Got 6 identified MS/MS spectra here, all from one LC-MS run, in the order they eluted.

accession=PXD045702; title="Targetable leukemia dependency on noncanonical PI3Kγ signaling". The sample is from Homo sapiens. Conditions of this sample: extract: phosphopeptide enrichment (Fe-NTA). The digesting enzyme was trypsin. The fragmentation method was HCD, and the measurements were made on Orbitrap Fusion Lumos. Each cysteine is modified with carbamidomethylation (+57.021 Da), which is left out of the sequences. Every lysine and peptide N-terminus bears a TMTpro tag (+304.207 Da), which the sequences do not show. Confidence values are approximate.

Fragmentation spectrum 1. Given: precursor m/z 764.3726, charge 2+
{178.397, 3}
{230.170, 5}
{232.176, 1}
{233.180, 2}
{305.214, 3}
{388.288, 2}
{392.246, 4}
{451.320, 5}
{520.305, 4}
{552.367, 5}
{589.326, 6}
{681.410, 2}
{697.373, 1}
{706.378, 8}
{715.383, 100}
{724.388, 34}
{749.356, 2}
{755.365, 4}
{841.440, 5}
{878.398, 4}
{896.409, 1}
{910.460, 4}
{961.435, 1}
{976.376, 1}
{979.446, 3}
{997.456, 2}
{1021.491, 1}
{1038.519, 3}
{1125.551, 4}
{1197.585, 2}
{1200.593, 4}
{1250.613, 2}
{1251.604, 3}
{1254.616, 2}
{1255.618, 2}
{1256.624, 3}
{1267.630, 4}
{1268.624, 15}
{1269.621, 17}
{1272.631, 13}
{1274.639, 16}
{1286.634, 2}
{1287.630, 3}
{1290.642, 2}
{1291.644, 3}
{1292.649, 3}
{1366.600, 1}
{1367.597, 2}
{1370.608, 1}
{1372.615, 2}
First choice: SQS[+79.9663]CETK 0.99
Calculated mass: 1526.7297 Da; Protein: Pro-interleukin-16 (IL16, Q14005); Location: 972-978
Peak assignments:
- y1+, 451.320
- y2+, 552.367
- y3+, 681.410
- y4+, 841.440
- b1+, 392.246
- b2+, 520.305
- b5+, 976.376
- y5-H3PO4+, 910.460
- y6-H3PO4+, 1038.519
- b3-H3PO4+, 589.326
- b4-H3PO4+, 749.356
- b5-H3PO4+, 878.398
- b6-H3PO4+, 979.446
- precursor-H3PO4++, 715.383
- precursor-H2O++, 755.365
- tag ion, 305.214

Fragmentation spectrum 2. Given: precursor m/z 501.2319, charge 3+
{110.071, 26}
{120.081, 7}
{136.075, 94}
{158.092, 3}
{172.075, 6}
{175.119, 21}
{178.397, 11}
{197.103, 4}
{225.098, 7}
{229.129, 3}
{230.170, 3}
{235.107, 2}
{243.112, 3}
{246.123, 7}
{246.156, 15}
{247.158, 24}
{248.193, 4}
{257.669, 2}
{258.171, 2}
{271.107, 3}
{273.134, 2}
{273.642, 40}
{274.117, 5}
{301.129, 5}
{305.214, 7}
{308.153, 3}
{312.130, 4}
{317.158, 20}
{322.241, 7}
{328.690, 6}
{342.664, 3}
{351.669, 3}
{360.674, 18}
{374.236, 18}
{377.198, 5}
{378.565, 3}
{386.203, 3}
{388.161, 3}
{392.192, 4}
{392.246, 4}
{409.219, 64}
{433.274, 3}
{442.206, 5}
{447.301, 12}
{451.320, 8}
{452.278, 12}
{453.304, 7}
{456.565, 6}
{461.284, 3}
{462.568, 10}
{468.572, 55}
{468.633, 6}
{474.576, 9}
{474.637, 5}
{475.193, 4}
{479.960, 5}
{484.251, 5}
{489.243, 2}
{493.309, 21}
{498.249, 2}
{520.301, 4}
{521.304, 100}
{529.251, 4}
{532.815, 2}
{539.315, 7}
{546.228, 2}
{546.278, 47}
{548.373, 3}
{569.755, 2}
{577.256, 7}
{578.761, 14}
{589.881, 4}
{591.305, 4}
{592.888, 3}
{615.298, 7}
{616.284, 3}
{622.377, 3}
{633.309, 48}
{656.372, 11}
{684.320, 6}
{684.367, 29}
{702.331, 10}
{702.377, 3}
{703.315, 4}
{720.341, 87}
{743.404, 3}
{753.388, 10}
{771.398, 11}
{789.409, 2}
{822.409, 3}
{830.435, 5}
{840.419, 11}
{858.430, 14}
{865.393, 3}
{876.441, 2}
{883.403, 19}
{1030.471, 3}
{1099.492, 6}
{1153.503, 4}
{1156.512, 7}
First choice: S[+79.9663]FYSSHYAR 0.99
Calculated mass: 1500.6723 Da; Protein: Periphilin-1 (PPHLN1, Q8NEY8); Location: 110-118
Peak assignments:
- y1+, 175.119
- y2+, 246.156
- y3+, 409.219
- y4+, 546.278
- y4++, 273.642
- y5+, 633.309
- y5++, 317.158
- y6+, 720.341
- y6++, 360.674
- y7+, 883.403
- y7++, 442.206
- y8+, 1030.471
- y1-NH3+, 158.092
- y2-NH3+, 229.129
- y3-NH3+, 392.192
- y4-NH3+, 529.251
- y5-H2O+, 615.298
- y5-NH3+, 616.284
- y5-H2O++, 308.153
- y6-H2O+, 702.331
- y6-NH3+, 703.315
- y6-H2O++, 351.669
- y7-H2O+, 865.393
- b2-H3PO4+, 521.304
- b3-H3PO4+, 684.367
- b4-H3PO4+, 771.398
- b5-H3PO4+, 858.430
- b6-H3PO4++, 498.249
- precursor-H3PO4+++, 468.572
- SH-CO internal, 197.103
- SH internal, 225.098
- YA internal, 235.107
- HY-CO internal, 273.134
- HY internal, 301.129
- SSH internal, 312.130
- SHY internal, 388.161
- YSSH internal, 475.193
- imm H, 110.071
- imm F, 120.081
- imm Y, 136.075
- tag ion, 305.214

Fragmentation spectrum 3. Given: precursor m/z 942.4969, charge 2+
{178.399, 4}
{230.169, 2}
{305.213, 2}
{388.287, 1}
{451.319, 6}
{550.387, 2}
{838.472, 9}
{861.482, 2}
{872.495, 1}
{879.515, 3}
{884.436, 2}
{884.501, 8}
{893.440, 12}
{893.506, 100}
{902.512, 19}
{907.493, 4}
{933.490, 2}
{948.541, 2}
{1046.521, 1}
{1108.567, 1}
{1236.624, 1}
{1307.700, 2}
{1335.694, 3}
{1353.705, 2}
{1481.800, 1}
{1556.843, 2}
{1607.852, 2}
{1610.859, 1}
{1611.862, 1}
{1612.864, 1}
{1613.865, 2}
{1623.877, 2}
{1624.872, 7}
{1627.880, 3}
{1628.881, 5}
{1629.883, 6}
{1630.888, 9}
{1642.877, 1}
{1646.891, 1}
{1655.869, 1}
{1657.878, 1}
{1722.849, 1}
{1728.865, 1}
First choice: VRYDS[+79.9663]SNQVK 0.95
Calculated mass: 1882.9799 Da; Protein: Methyl-CpG-binding domain protein 3 (MBD3, O95983); Location: 81-90
Peak assignments:
- y1+, 451.319
- y2+, 550.387
- y5+, 879.515
- y6+, 1046.521
- b4+, 838.472
- y6-H3PO4+, 948.541
- b5-H3PO4+, 907.493
- b7-H3PO4+, 1108.567
- b8-H3PO4+, 1236.624
- b9-H3PO4+, 1335.694
- precursor-H3PO4++, 893.506
- precursor-H2O++, 933.490
- tag ion, 305.213

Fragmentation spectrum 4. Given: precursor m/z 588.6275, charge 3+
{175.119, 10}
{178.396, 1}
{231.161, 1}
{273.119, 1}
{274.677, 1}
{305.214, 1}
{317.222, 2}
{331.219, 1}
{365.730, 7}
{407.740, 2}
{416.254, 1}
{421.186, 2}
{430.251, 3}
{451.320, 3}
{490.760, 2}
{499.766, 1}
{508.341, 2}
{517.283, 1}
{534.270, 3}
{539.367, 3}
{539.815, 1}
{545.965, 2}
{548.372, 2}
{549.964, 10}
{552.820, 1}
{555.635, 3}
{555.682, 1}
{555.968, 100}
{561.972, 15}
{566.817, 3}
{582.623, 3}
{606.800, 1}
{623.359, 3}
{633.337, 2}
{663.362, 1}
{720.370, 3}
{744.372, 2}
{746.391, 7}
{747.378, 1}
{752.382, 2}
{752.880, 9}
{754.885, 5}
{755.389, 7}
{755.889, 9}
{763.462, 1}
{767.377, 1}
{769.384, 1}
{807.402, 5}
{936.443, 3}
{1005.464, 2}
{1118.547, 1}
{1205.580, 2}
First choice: RSLS[+79.9663]ESSVIMDR 0.99
Calculated mass: 1762.8609 Da; Protein: Zinc finger protein 106 (ZNF106, Q9H2Y7); Location: 858-869
Peak assignments:
- y1+, 175.119
- y3+, 421.186
- y4+, 534.270
- y5+, 633.337
- y6+, 720.370
- y7+, 807.402
- y8+, 936.443
- b1++, 231.161
- b2++, 274.677
- b3++, 331.219
- y2-NH3+, 273.119
- y9-H3PO4+, 1005.464
- y10-H3PO4+, 1118.547
- y11-H3PO4+, 1205.580
- b4-H3PO4++, 365.730
- b5-H3PO4++, 430.251
- b7-H3PO4++, 517.283
- b8-H3PO4++, 566.817
- b8-H2O++, 606.800
- b9-H3PO4++, 623.359
- b11-H3PO4++, 746.391
- precursor-H3PO4+++, 555.968
- precursor-H2O+++, 582.623
- tag ion, 305.214

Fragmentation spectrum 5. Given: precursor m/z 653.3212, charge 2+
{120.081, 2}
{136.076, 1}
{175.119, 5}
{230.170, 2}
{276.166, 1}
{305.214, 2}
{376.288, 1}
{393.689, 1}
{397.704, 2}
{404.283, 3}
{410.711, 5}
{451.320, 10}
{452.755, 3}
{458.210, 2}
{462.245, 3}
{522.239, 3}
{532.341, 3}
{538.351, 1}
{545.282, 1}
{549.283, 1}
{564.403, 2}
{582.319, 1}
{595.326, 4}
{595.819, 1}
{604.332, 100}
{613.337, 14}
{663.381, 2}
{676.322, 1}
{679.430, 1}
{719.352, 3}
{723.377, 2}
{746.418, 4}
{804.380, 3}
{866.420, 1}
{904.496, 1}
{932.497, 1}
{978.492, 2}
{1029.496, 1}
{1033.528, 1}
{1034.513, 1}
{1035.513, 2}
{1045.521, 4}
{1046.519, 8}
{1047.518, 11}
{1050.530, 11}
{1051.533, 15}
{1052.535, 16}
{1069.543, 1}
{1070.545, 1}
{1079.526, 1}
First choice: VQMT[+79.9663]WTR 0.99
Calculated mass: 1304.6273 Da; Protein: Solute carrier family 12 member 7 (SLC12A7, Q9Y666); Location: 977-983
Peak assignments:
- y1+, 175.119
- y2+, 276.166
- y3+, 462.245
- b1+, 404.283
- b2+, 532.341
- b3+, 663.381
- y4-H3PO4+, 545.282
- y5-H3PO4+, 676.322
- y6-H3PO4+, 804.380
- b4-H3PO4+, 746.418
- b5-H3PO4+, 932.497
- a1+, 376.288
- precursor-H3PO4++, 604.332
- tag ion, 305.214

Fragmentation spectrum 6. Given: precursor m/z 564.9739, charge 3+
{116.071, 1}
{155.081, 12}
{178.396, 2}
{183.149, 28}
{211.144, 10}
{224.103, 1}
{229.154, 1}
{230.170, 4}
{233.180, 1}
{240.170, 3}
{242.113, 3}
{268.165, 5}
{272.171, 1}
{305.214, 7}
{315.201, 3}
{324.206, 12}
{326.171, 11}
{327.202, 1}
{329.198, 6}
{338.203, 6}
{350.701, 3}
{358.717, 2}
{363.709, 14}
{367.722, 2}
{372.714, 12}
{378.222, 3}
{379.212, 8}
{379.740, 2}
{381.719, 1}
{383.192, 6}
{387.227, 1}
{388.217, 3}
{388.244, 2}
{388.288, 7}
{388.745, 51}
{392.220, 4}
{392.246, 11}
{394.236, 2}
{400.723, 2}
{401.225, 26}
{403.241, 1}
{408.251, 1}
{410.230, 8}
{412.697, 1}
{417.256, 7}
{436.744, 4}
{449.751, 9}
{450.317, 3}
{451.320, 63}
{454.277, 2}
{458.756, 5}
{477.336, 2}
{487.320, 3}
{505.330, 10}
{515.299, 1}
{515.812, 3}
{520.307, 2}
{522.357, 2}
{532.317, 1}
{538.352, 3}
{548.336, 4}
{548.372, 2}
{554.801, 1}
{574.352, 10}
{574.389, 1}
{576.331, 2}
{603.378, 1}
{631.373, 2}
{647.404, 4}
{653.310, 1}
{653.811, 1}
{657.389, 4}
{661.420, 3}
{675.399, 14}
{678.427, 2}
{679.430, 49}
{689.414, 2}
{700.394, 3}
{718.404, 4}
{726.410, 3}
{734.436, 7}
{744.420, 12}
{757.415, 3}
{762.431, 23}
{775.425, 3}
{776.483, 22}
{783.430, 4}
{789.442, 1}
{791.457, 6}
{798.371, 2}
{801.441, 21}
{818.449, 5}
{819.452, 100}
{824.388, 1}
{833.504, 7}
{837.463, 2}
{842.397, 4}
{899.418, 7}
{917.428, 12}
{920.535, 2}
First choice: SIS[+79.9663]TSGPLDK 0.95; or SIST[+79.9663]SGPLDK 0.05
Calculated mass: 1691.8992 Da; Protein: C-myc promoter-binding protein (DENND4A, Q7Z401); Location: 1587-1596
Peak assignments, taking the likeliest candidate:
- y1+, 451.320
- y3+, 679.430
- y4+, 776.483
- y4++, 388.745
- y5+, 833.504
- y5++, 417.256
- y6+, 920.535
- b1+, 392.246
- b2+, 505.330
- b6+, 917.428
- y2-H2O+, 548.336
- y3-H2O+, 661.420
- y4-H2O++, 379.740
- y5-H2O++, 408.251
- b2-H2O+, 487.320
- b3-H3PO4+, 574.352
- b4-H3PO4+, 675.399
- b5-H3PO4+, 762.431
- b5-H2O+, 842.397
- b6-H3PO4+, 819.452
- b6-H2O+, 899.418
- a2+, 477.336
- precursor-H3PO4+++, 532.317
- GP internal, 155.081
- PL-CO internal, 183.149
- PL internal, 211.144
- SGP-H2O internal, 224.103
- SGP internal, 242.113
- GPL internal, 268.165
- PLD internal, 326.171
- GPLD internal, 383.192
- tag ion, 305.214